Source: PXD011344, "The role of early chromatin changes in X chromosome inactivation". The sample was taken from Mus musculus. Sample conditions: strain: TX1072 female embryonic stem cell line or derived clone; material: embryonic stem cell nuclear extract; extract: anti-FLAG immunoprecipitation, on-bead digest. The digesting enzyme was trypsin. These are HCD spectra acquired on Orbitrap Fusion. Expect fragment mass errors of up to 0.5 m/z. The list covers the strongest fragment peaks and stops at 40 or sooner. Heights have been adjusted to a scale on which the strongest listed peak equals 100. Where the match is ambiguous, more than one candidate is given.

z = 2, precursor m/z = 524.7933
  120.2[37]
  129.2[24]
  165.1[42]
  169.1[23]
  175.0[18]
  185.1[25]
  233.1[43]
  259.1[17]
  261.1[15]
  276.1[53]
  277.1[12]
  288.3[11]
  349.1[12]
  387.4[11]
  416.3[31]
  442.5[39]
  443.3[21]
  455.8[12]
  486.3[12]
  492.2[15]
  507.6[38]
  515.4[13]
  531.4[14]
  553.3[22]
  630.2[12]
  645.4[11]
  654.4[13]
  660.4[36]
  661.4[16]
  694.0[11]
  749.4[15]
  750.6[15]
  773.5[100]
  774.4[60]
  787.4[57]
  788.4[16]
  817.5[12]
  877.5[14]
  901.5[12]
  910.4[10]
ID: KFAGQIQEK (0.60)
Peak assignments: immonium F 120.2 | y_1-H2O 129.2 | y_2 or b_2 276.1 | y_5 or b_6 645.4 | y_7 or b_7 773.5